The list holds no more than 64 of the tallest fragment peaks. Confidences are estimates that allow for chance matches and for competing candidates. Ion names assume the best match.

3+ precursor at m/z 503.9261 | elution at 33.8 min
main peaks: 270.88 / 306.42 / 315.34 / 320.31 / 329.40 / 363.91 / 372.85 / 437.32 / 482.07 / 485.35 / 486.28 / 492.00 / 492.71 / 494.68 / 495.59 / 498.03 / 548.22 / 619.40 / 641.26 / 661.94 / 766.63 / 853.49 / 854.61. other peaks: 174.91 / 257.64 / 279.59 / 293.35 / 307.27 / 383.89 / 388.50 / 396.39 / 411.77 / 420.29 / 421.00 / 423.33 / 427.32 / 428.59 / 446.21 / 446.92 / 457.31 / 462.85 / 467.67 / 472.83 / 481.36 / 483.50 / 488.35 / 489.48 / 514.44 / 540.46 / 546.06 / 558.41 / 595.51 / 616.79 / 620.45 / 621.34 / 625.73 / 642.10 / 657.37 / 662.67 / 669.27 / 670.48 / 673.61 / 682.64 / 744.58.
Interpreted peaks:
- y3 +C(cam)IK, 420.29
- y4 +Q, 548.22
- y5 +A, 619.40
- y6 +F, 766.63
- y6^2, 383.89
- y7 +S, 853.49
- y7^2, 427.32
- b2 +RY, 320.31
- b3 +H, 457.31
- b4 +T, 558.41
- b5 +V, 657.37
- b5^2, 329.40
- b6 +S, 744.58
- b6^2, 372.85
- b8^2 +FA, 482.07
- b9^2 +Q, 546.06
- b11^2 +C(cam)I, 682.64
- b6-18^2, 363.91
- b7-18^2, 437.32
- b8-18^2, 472.83
- b7^2 or y11-18^3, 446.21
- parent-18^3, 498.03
- y5 13C, 620.45
- y7 13C, 854.61
Assignment: RYHTVSFAQC(cam)IK [99%]
Precursor error: +0.4 ppm | Matched intensity: 52% | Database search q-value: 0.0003 | Species: Trypanosoma brucei

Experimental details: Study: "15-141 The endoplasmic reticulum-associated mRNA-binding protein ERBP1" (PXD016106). Origin (species): Trypanosoma brucei. Sample details: material: bloodstream-form cells, affinity-purified protein complexes; extract: tandem affinity purification eluate. Proteolytic enzyme: trypsin. The spectra come from LTQ Orbitrap, and fragmentation was by CID. Expect fragment mass errors of up to 0.5 m/z.